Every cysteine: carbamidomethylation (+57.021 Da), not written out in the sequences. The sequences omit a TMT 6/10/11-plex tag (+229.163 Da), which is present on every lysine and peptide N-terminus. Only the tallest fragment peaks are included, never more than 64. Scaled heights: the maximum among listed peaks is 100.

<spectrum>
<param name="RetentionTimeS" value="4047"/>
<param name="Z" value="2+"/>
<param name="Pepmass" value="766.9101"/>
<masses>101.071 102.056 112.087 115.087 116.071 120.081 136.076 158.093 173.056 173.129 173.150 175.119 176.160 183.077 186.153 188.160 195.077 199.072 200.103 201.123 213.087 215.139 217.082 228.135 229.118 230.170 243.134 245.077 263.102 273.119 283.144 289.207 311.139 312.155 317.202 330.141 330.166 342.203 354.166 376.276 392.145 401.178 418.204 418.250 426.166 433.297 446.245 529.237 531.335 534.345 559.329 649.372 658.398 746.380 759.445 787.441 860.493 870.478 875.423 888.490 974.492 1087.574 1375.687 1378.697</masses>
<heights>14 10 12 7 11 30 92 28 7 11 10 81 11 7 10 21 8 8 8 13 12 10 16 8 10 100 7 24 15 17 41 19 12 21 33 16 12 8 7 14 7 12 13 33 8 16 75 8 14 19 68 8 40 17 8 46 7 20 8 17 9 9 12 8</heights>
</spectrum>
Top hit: SELVETVQAGDR
Est. probability: 0.99
Precursor error: +0.8 ppm | Bonds covered: 8 of 11 | Order taken from the database: V7-Q8, A9-D11
Fragment annotation: y1 (175.12), y4 (418.20), y7 (746.38), y8 (875.42), y9 (974.49), y10 (1087.57), b1 (317.20), b2 (446.25), b3 (559.33), b4 (658.40), b5 (787.44), b6 (888.49), y1-NH3 (158.09), y2-NH3 (273.12), y3-NH3 (330.14), y4-NH3 (401.18), y5-NH3 (529.24), b6-H2O (870.48), a1 (289.21), a2 (418.25), a3 (531.34), a5 (759.45), a6 (860.49), int GD (173.06), int TV-CO (173.13), int QA (200.10), int TV (201.12), int EL-CO (215.14), int VQ (228.14), int VE (229.12), int EL (243.13), int VET-H2O (312.16), int VET (330.17), int ELV (342.20), imm(Q) (101.07), imm(E) (102.06), imm(R-NH3) (112.09), intact tag (230.17)

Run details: The specimen is from Drosophila melanogaster. The sample: material: whole embryos; time: 3-5 h after egg laying (post-MZT); extract: iPOND streptavidin pull-down of EdU-labelled nascent chromatin; multiplexed conditions: EdU pulse and thymidine chase replicates. The peptides come from proteins digested with trypsin. Fragmentation technique: HCD.